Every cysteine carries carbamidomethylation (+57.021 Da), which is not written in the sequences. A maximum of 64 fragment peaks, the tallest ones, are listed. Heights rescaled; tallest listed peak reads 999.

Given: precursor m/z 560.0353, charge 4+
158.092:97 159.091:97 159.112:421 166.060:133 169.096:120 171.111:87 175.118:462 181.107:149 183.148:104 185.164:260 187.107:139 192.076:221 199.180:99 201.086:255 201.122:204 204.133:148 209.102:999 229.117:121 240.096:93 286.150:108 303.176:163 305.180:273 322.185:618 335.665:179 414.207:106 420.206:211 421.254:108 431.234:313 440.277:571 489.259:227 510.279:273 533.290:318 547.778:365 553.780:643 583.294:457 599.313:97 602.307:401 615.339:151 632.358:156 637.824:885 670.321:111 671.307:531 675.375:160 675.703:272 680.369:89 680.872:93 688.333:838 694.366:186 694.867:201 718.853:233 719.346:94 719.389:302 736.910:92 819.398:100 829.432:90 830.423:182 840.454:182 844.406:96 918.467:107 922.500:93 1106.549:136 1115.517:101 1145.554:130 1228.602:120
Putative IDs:
#1 AHIVFNFHQAVDGIQEQQR (0.99)
Mods: none
Molecular formula: C99H149N31O29
Matched intensity: 40%
Taxon: Sparus aurata
Order not shown by the fragments: A1-H2, F5-F7, H8-Q9, V11-G13, Q15-E16
What each peak is:
| m/z | ion |
|---|---|
| 158.092 | y1-NH3 |
| 175.118 | y1 |
| 181.107 | a2 |
| 209.102 | b2 |
| 286.150 | y2-NH3 |
| 303.176 | y2 |
| 322.185 | b3 |
| 335.665 | y5-H2O(2+) |
| 414.207 | y3-NH3 |
| 421.254 | b4 |
| 431.234 | y3 |
| 547.778 | b9(2+) |
| 583.294 | b10(2+) |
| 670.321 | y5-H2O |
| 671.307 | y5-NH3 |
| 688.333 | y5 |
| 718.853 | b13(2+) |
| 829.432 | b7 |
| 830.423 | b15-H2O(2+) |

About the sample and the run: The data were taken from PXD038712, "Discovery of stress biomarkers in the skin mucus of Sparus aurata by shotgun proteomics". The biological material was derived from Sparus aurata. The sample: material: skin mucus; treatment: repeated net-handling. Digestion protease: trypsin. The mass spectrometer used for acquisition was Q Exactive.